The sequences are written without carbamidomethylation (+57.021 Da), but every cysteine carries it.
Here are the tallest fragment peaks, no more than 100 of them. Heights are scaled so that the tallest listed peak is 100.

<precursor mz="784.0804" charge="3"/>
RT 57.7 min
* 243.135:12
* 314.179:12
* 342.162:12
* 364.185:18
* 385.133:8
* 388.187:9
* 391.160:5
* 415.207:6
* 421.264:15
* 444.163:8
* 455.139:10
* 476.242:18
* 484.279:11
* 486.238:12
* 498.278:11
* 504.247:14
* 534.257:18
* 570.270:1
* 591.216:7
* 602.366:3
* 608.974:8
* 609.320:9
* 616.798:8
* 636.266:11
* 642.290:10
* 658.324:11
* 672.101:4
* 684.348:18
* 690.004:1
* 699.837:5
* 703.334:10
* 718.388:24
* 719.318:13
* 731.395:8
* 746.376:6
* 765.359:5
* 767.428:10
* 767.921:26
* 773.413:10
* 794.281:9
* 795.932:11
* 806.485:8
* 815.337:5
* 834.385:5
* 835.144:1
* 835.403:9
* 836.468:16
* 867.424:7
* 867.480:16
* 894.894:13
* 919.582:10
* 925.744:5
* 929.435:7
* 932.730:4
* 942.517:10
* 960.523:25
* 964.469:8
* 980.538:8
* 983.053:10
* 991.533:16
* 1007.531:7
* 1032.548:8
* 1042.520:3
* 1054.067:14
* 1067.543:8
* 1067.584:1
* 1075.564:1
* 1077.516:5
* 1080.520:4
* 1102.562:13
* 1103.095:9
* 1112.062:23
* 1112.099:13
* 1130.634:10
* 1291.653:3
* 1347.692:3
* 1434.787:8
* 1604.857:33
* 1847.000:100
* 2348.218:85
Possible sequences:
1. GADFIIEAVAEDEALKKEVFR (0.90)
Mods: none
Molecular formula: C106H168N26O34
Theoretical neutral mass: 2349.2216 Da
Precursor error: -1.0 ppm
Explained intensity: 28%
Bonds covered: 9 of 20
Precursor neutral mass: 2349.219 Da
Peak annotations: {"421.26": "y3", "806.49": "y6", "919.58": "y7", "1434.79": "y12", "767.43": "y13²⁺", "1604.86": "y14", "1847.00": "y16", "980.54": "y17²⁺", "1054.07": "y18²⁺", "391.16": "b4", "504.25": "b5", "746.38": "b7", "609.32": "y10-NH3²⁺", "1102.56": "y19-H2O²⁺", "1103.10": "y19-NH3²⁺", "486.24": "b5-H2O"}

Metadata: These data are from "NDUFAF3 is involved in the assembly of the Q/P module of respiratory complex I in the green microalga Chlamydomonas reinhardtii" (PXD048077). The origin of the sample is Chlamydomonas reinhardtii. The digesting enzyme was trypsin. Instrument used: Q Exactive.